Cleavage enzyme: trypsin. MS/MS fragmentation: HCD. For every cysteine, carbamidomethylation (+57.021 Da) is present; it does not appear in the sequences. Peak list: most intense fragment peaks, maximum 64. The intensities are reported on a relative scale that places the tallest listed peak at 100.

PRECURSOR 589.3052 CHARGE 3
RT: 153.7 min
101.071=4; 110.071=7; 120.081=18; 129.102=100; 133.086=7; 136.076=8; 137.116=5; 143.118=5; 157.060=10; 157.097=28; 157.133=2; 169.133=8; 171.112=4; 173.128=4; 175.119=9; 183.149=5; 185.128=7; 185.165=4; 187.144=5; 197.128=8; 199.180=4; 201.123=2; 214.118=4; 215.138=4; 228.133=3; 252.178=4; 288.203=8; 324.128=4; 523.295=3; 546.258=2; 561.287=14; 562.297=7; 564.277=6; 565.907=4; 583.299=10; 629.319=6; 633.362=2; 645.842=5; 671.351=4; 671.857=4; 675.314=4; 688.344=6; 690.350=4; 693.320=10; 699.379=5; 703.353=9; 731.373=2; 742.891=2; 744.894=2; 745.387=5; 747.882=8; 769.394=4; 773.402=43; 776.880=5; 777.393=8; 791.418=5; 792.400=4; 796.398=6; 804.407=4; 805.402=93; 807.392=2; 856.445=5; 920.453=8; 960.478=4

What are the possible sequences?
1. GVGFDRTLGGLEM[Oxidation]ELR (high)

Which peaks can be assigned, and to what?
{"immonium F": 120.08, "a2": 129.10, "internal-LG-CO": 143.12, "b2": 157.10, "internal-LG": 171.11, "y1": 175.12, "internal-TL-CO": 187.14, "internal-TL-H2O": 197.13, "b3": 214.12, "internal-TL": 215.14, "internal-LGG": 228.13, "y2": 288.20, "y4": 564.28, "precursor-H2O^3": 583.30, "y5-CH4SO": 629.32, "y11^2": 645.84, "y5-H2O": 675.31, "y5": 693.32, "y12^2": 703.35, "y13-CH4SO^2": 744.89, "y14-CH4SO^2": 773.40, "y13^2": 776.88, "b15^2": 796.40, "y14^2": 805.40, "y8-CH4SO": 856.45, "y8": 920.45, "b10": 960.48}

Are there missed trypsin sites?
missed=1; after R6.